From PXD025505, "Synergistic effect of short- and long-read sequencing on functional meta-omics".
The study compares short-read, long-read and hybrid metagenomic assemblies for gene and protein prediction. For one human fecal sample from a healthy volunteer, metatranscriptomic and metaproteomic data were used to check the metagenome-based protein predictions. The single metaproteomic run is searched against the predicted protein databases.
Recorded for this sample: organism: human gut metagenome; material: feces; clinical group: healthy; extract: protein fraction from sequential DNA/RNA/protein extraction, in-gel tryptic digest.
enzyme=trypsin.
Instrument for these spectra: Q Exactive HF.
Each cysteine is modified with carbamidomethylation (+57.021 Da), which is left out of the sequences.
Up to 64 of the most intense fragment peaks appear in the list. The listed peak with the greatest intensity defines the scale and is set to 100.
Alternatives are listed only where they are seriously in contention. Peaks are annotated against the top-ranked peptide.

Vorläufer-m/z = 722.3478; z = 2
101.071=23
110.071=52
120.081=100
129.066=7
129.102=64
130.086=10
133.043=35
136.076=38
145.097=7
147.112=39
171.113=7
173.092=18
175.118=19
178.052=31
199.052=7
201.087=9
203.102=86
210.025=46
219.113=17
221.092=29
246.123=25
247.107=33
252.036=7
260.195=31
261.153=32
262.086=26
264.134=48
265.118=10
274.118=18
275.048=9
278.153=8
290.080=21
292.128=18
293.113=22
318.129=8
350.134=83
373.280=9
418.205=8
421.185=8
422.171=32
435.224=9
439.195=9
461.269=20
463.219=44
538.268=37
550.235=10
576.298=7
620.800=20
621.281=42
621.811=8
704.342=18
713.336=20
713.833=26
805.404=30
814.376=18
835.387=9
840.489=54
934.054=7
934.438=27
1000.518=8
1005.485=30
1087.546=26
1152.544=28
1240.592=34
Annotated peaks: a1 at 101.071 | imm. F at 120.081 | y1-18 at 129.102 | y1-17 at 130.086 | imm. Y at 136.076 | y1 at 147.112 | y2 at 261.153 | a2 at 264.134 | b2-18 at 274.118 | b2 at 292.128 | b3-18 at 421.185 | b3-17 at 422.171 | b3 at 439.195 | y4 at 461.269 | y6 at 704.342 | precursor-18^2 at 713.336 | precursor-17^2 at 713.833 | y7 at 805.404 | y8 at 934.438 | y9 at 1005.485 | y10 at 1152.544
Candidate: QYFAETDQTVNK
P(correct): 90%
Modified residues: none | Calculated mass: 1442.6678 Da | Precursor mass error: +9.2 ppm | Intensity explained: 39% | Bonds covered: 8 of 11 | Observed mass: 1442.681 Da